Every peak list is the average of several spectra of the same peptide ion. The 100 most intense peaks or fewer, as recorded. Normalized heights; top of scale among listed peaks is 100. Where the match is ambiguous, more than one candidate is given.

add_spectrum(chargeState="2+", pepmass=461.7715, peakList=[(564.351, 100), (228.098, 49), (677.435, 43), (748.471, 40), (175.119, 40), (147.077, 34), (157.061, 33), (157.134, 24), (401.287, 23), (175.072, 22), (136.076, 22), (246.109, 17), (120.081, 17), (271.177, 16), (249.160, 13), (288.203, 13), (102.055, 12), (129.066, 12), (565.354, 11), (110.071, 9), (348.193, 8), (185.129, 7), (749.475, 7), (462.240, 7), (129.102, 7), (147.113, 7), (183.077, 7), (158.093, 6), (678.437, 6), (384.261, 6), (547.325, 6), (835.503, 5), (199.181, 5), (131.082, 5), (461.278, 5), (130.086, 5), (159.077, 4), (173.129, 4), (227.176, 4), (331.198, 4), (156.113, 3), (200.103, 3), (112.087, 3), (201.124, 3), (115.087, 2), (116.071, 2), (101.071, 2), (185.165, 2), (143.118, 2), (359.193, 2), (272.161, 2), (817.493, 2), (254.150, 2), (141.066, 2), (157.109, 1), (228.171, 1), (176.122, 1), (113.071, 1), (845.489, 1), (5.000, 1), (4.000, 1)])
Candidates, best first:
1. SSAIYLLR 99%
Formula: C42H71N11O12
Theoretical neutral mass: 921.5284 Da
Explained intensity: 82%
Bond coverage: 7 of 7
Protein match: PTS system galactitol-specific EIIA component (gatA, P69828)
Residues: 70-77
Taxon: Escherichia coli
Ion assignments: 112.087 -> imm R-NH3, 131.082 -> internal SA-CO, 136.076 -> imm Y, 141.066 -> internal SA-H2O, 147.077 -> a2+, 157.061 -> b2-H2O+, 157.109 -> y1-H2O+, 157.134 -> internal AI-CO, 158.093 -> y1-NH3+, 159.077 -> internal SA, 175.072 -> b2+, 175.119 -> y1+, 176.122 -> y1+ iso1, 185.129 -> internal AI, 199.181 -> internal LL-CO, 227.176 -> internal LL, 228.098 -> b3-H2O+, 246.109 -> b3+, 254.150 -> internal SAI-H2O, 271.177 -> y2-NH3+, 272.161 -> internal SAI, 288.203 -> y2+, 331.198 -> a4+, 348.193 -> internal AIY, 359.193 -> b4+, 384.261 -> y3-NH3+, 401.287 -> y3+, 461.278 -> internal AIYL, 547.325 -> y4-NH3+, 564.351 -> y4+, 565.354 -> y4+ iso1, 677.435 -> y5+, 678.437 -> y5+ iso1, 748.471 -> y6+, 749.475 -> y6+ iso1, 817.493 -> y7-H2O+, 835.503 -> y7+

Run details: The sample comes from Escherichia coli. The technique used to fragment the peptides was HCD.